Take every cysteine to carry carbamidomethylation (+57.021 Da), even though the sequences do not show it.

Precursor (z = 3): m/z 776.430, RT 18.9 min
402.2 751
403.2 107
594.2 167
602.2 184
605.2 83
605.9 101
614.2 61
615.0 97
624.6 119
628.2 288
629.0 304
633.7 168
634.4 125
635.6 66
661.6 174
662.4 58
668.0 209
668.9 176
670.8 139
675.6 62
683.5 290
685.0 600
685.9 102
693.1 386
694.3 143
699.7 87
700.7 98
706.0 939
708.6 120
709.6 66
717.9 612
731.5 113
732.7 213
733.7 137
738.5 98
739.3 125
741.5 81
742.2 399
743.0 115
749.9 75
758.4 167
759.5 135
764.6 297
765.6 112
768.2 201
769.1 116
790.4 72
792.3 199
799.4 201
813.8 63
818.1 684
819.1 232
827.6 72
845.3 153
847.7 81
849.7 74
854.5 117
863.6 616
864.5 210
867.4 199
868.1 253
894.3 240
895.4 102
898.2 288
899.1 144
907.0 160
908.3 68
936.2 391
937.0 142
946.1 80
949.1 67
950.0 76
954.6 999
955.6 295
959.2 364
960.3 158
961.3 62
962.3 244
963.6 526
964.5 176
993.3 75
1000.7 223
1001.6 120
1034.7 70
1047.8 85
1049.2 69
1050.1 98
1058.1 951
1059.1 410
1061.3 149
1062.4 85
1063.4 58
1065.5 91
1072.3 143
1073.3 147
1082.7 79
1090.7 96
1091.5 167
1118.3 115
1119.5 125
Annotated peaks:
| m/z | ion |
|---|---|
| 402.2 | y4 |
| 403.2 | y4 iso1 |
| 594.2 | b5 |
| 602.2 | y6 |
| 605.2 | y12++ or b18+++ |
| 628.2 | b12++ |
| 633.7 | y13++ |
| 685.0 | b13++ |
| 693.1 | b6 |
| 694.3 | b6 iso1 |
| 742.2 | b14++ |
| 758.4 | y8 |
| 768.2 | y16++ |
| 792.3 | b7 |
| 813.8 | b16++ |
| 818.1 | y17++ |
| 845.3 | y9 |
| 863.6 | b17++ |
| 867.4 | y18++ |
| 907.0 | b18++ |
| 936.2 | y19++ |
| 959.2 | y10 |
| 960.3 | y10 iso1 |
| 962.3 | b9 |
| 963.6 | b19++ |
| 1058.1 | y21++ |
| 1072.3 | y11 |
| 1118.3 | b11 |
Likeliest peptide: LVDEHVVAVVGHLNSGVSIPASK [0.99]
Calculated mass: 2326.2645 Da; Explained intensity: 42%; Observed mass: 2326.268 Da

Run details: Protein cleavage by trypsin. Tandem mass spectra were obtained on LTQ Orbitrap. The fragment scans are low resolution (about ±0.5 m/z).